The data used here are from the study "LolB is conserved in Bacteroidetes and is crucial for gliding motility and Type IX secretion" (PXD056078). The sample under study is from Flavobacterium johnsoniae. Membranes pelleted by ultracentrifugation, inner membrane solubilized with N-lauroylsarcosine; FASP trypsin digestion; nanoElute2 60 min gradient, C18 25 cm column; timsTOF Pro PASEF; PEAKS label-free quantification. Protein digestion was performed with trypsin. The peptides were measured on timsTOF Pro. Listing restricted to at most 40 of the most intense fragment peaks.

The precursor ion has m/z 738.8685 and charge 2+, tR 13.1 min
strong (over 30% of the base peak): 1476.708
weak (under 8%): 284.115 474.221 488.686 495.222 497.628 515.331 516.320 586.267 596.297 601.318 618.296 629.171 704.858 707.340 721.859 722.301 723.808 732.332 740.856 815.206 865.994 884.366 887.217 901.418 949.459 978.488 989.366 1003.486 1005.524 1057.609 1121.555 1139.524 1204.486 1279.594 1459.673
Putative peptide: KSEEPSAEAISSNK
Match confidence: 60%
Interpreted peaks: 1003.49 y10, 474.22 b4, 1476.71 prec